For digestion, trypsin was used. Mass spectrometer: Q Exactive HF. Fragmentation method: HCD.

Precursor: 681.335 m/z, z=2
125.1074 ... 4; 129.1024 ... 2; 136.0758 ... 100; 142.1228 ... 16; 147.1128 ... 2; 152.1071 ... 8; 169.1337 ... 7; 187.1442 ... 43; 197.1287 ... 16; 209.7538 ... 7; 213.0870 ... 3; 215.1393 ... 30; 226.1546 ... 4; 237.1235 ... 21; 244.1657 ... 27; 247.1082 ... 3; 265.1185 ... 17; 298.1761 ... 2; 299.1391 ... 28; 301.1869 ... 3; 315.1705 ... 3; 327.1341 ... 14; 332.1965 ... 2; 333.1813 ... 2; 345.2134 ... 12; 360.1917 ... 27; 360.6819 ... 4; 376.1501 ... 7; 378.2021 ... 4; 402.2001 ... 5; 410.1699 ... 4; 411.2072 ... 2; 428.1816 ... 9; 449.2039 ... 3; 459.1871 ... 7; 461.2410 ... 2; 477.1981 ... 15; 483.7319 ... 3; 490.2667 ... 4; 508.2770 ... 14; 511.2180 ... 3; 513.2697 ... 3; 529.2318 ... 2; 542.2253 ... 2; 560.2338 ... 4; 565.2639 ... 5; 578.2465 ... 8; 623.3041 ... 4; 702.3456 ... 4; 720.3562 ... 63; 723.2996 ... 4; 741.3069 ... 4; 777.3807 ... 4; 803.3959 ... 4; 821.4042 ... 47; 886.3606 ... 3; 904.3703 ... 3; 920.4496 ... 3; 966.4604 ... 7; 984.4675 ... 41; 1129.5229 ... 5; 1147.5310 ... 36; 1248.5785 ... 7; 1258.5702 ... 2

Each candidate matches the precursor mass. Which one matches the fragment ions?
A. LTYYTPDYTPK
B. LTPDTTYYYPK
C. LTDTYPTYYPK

A - LTYYTPDYTPK. Number of matched b and y ions: 14 for A, 5 for B and 5 for C.

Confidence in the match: confident, 99%
Fragment matches: Y immonium at 136.08 | y6 at 720.36 | y7 at 821.40 | a2 at 187.14 | y8 at 984.47 | y9 at 1147.53 | b2 at 215.14 | int(YY-CO) at 299.14 | y2 at 244.17 | b3-H2O at 360.19 | int(TY-CO) at 237.12 | int(TY) at 265.12 | b2-H2O at 197.13 | int(YTPD) at 477.20 | int(YY) at 327.13 | y4 at 508.28 | y3 at 345.21 | int(TYY) at 428.18 | y8-H2O at 966.46 | y10 at 1248.58 | int(PDY) at 376.15 | y7-H2O++ at 402.20 | y9-H2O at 1129.52 | y9-H2O++ at 565.26 | y7-H2O at 803.40 | b3 at 378.20 | y4-H2O at 490.27 | y6-H2O at 702.35 | int(TYY-H2O) at 410.17 | y2-H2O at 226.15 | y6++ at 360.68 | y5 at 623.30 | int(PD) at 213.09 | y8-H2O++ at 483.73 | int(TY-H2O) at 247.11 | y1-H2O at 129.10 | y1 at 147.11 | int(TYYT) at 529.23 | y7++ at 411.21